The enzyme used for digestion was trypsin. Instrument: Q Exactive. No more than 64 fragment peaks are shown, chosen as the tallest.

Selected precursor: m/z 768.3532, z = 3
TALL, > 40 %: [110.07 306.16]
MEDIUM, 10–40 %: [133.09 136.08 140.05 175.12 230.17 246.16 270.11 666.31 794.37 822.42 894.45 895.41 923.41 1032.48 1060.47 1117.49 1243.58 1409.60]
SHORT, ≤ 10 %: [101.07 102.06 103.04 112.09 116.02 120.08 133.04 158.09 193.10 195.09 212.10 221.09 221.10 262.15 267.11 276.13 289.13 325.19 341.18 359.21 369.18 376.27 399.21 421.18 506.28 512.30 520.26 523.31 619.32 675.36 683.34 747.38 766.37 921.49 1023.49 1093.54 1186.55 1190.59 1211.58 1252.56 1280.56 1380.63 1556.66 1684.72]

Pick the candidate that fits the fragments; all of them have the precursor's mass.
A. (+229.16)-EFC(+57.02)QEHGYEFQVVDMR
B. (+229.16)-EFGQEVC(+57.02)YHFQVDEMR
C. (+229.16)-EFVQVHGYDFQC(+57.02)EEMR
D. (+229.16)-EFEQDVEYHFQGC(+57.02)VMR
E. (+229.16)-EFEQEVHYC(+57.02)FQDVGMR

A, i.e. (+229.16)-EFC(+57.02)QEHGYEFQVVDMR.

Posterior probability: 99%
Peak labels: immonium Q (101.07), immonium E (102.06), immonium H (110.07), immonium R-NH3 (112.09), immonium F (120.08), immonium C(cam) (133.04), immonium Y (136.08), y1-NH3 (158.09), y1 (175.12), internal GY-CO (193.10), internal HG (195.09), internal GY (221.09), whole tag (230.17), internal EH (267.11), internal FQ (276.13), y2-NH3 (289.13), y2 (306.16), b1 (359.21), y3 (421.18), b2 (506.28), y4 (520.26), y5 (619.32), b3 (666.31), y6 (747.38), a4 (766.37), b4 (794.37), y7 (894.45), a5 (895.41), b5 (923.41), y8 (1023.49), a6 (1032.48), b6 (1060.47), b7 (1117.49), y9 (1186.55), y10 (1243.58), a8 (1252.56), b8 (1280.56), y11 (1380.63), b9 (1409.60), b10 (1556.66), b11 (1684.72)